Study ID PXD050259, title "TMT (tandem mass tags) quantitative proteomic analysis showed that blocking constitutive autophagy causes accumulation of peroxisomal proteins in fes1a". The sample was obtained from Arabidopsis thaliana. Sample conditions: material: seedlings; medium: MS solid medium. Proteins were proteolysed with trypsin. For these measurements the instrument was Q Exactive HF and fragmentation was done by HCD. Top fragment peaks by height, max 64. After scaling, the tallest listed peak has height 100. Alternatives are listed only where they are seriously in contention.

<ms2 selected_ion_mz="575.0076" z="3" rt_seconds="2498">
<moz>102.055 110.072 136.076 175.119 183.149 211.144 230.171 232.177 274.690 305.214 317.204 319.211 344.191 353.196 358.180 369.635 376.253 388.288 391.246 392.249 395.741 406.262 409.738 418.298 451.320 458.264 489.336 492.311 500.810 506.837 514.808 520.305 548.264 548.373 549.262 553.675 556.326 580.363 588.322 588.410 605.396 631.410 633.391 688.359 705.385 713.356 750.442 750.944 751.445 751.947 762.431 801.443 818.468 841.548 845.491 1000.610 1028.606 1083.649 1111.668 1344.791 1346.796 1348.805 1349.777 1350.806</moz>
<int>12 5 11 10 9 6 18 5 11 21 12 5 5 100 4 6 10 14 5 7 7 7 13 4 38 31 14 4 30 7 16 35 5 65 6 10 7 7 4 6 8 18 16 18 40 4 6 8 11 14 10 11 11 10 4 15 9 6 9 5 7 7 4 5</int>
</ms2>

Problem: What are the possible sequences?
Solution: [TMTpro]-REDIPIM[Oxidation]PK[TMTpro]
Confidence in the match: almost certain, 99%

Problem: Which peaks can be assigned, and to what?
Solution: {"102.055": "immonium E", "183.149": "internal-IP-CO", "211.144": "internal-IP", "274.690": "y2²⁺", "305.214": "intact tag", "344.191": "b3-H2O²⁺", "353.196": "b3²⁺", "358.180": "internal-PIM[Oxidation]", "409.738": "b4²⁺", "451.320": "y1", "458.264": "b5²⁺", "514.808": "b6²⁺", "548.373": "y2", "553.675": "parent-CH4SO³⁺", "588.322": "b7²⁺", "631.410": "y3-CH4SO", "688.359": "b3-NH3", "705.385": "b3", "801.443": "b4-NH3", "818.468": "b4", "841.548": "y5-CH4SO", "1000.610": "a6", "1028.606": "b6"}

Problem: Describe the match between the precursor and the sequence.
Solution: The expected m/z is 575.0071, making the error +0.8 ppm.

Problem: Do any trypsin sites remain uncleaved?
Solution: Missed sites: 1, after R1.